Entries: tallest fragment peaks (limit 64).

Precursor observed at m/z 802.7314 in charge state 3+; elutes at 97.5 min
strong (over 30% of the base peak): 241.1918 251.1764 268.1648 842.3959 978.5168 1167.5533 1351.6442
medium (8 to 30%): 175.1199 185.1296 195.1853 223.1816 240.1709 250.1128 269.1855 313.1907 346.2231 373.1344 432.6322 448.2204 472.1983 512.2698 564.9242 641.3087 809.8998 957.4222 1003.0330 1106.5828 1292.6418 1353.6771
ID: (ac)-LLQDEFPGIPSPLDAAVEC(cam)HR (about even)
Neutral mass: 2405.172 Da
Ions assigned: y1 = 175.12, y7 = 842.40, y8 = 957.42, y10 = 1167.55, y12 = 1351.64, y15^2 = 809.90, b2 = 269.19, b4 = 512.27, b5 = 641.31, b2-18 = 251.18, a2 = 241.19, int PGI = 268.16, int QDE = 373.13

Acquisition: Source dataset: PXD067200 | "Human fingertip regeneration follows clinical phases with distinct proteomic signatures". Species sampled: Homo sapiens. Proteolytic enzyme: trypsin. Tandem mass spectra were obtained on Q Exactive HF.